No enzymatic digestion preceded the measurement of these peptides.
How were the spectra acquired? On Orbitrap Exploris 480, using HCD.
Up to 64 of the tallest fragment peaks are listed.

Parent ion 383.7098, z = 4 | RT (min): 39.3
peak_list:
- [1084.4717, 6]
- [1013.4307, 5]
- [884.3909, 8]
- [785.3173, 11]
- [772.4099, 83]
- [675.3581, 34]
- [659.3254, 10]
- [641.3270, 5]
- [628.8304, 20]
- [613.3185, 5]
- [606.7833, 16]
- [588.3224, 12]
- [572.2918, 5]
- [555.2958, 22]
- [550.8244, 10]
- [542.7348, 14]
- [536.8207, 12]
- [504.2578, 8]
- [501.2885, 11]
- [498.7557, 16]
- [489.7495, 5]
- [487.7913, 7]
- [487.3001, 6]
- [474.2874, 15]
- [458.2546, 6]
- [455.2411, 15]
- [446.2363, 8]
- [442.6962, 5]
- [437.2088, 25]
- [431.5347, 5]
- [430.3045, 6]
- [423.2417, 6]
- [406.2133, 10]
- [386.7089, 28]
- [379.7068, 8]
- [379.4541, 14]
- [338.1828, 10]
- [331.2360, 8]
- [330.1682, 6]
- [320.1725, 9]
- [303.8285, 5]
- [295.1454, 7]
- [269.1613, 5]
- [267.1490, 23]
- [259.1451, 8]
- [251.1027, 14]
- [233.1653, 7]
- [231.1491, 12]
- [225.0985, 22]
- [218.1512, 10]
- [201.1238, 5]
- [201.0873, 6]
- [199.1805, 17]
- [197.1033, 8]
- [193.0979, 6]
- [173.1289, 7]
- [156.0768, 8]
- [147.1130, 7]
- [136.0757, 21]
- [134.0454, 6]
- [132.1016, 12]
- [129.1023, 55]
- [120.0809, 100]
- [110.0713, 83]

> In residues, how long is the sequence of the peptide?
Its length is 12 residues.

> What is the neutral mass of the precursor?
Applying (m/z − 1.00728) × 4 yields 1530.810 Da.

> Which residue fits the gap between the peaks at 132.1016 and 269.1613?
Between the peaks lies a gap of 137.0597, matching histidine (H), for which the residue mass is 137.0589.

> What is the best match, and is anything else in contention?
KFFLSHPSYRHL (prob. 99%)

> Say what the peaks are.
110.07 -> H immonium | 120.08 -> F immonium | 132.10 -> y1 | 136.08 -> Y immonium | 173.13 -> int(LS-CO) | 197.10 -> int(SH-CO) | 201.12 -> int(LS) | 225.10 -> int(SH) | 251.10 -> int(SY) | 259.15 -> b2-NH3 | 267.15 -> int(FF-CO) | 269.16 -> y2 | 295.15 -> int(FF) | 303.83 -> y7(3+) | 320.17 -> int(YR) | 338.18 -> y5(2+) | 379.45 -> p-NH3(4+) | 379.71 -> p-NH3(4+) M+1 | 386.71 -> y6(2+) | 406.21 -> b3-NH3 | 423.24 -> b3 | 446.24 -> y7-H2O(2+) | 455.24 -> y7(2+) | 489.75 -> y8-H2O(2+) | 498.76 -> y8(2+) | 504.26 -> int(PSYR) | 555.30 -> y9(2+) | 588.32 -> y4 | 628.83 -> y10(2+) | 675.36 -> y5 | 772.41 -> y6

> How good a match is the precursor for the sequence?
theoretical_mz=383.7097; error=+0.3 ppm.